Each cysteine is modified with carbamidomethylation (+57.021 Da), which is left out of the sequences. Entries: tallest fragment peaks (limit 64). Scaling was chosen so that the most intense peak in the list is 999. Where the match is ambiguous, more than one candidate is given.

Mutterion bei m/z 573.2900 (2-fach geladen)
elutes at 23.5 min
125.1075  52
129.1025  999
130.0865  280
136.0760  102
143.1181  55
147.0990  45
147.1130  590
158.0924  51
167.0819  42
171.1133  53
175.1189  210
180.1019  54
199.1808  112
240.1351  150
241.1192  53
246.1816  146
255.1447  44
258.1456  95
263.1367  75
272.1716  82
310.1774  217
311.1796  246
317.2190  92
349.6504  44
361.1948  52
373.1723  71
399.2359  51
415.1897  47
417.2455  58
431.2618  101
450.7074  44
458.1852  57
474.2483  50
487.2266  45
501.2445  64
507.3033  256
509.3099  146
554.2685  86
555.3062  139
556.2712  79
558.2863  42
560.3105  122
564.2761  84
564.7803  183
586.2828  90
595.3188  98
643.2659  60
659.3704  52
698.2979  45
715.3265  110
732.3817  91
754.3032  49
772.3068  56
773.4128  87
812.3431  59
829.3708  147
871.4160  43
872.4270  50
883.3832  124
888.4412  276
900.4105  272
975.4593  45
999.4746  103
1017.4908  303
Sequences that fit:
1. KEDNVENAVK: strong, 90%
Modifications: none | Calculated monoisotopic mass: 1144.5724 Da | Precursor error: -6.1 ppm | Explained intensity: 63% | Bonds covered: 9 of 9 | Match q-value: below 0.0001 | Source protein: Dehydrogenase/reductase SDR family member 4 (A0A8R2AQH2) | Protein positions: 66-75 | Species: Bombyx mori
Peak identities: 129.1025 is y1-H2O, 130.0865 is y1-NH3, 143.1181 is internal AV-CO, 147.1130 is y1, 171.1133 is internal AV, 240.1351 is b2-H2O, 241.1192 is b2-NH3, 246.1816 is y2, 258.1456 is b2, 317.2190 is y3, 349.6504 is b6-NH3(2+), 373.1723 is b3, 415.1897 is b7(2+), 431.2618 is y4, 450.7074 is b8(2+), 458.1852 is internal EDNV, 558.2863 is a5, 560.3105 is y5, 564.7803 is prec-NH3(2+), 586.2828 is b5, 659.3704 is y6, 698.2979 is b6-NH3, 715.3265 is b6, 773.4128 is y7, 812.3431 is b7-NH3, 829.3708 is b7, 871.4160 is y8-NH3, 883.3832 is b8-NH3, 888.4412 is y8, 900.4105 is b8, 999.4746 is b9, 1017.4908 is y9

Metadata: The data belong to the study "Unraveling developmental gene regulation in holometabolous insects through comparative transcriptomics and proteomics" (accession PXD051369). Organism(s): Bombyx mori. The sample: material: whole animal; time: pupa, day 3 post-pupation; stage: pupa. The protease used was trypsin. For these measurements the instrument was Orbitrap Exploris 480 and fragmentation was done by HCD.